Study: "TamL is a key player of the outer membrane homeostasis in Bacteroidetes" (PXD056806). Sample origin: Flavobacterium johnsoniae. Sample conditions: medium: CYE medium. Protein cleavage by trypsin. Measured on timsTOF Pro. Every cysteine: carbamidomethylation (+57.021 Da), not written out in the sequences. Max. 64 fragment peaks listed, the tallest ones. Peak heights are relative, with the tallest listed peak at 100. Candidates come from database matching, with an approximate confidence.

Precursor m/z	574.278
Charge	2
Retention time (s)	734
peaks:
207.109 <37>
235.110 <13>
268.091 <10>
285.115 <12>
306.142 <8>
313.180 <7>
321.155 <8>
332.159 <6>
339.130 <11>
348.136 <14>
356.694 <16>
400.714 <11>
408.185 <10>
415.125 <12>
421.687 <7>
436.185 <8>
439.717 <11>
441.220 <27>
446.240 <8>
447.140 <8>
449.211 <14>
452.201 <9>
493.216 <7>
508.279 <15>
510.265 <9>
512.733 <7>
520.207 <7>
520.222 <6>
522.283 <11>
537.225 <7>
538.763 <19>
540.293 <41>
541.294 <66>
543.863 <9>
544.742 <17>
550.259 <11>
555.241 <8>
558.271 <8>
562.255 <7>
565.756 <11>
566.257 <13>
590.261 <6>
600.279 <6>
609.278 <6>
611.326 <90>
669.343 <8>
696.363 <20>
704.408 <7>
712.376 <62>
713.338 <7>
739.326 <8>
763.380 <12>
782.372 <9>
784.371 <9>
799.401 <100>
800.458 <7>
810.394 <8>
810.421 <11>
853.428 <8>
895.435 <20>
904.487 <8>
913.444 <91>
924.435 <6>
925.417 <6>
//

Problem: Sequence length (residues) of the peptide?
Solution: 10 residues long.

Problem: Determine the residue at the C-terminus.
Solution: R (arginine).

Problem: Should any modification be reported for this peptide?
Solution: None to report.

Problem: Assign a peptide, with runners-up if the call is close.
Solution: AYNSTAVEHR [confident]

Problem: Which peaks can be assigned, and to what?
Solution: 799.401 y7, 913.444 y8, 611.326 y5, 712.376 y6, 540.293 y4, 207.109 a2, 441.220 y3, 895.435 y8-H2O, 538.763 y9 2+, 356.694 y6 2+, 235.110 b2, 566.257 precursor-NH3 2+ isotope, 522.283 y4-H2O, 565.756 precursor-NH3 2+, 782.372 y7-NH3, 436.185 b4, 321.155 a3, 520.207 b5-NH3, 537.225 b5, 590.261 b6-H2O

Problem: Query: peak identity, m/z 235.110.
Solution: You are looking at b2 at m/z 235.110, which corresponds to the first 2 residues (AY), charge 1+.

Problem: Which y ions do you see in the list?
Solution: y3, y4, y5, y6, y7, y8 and y9.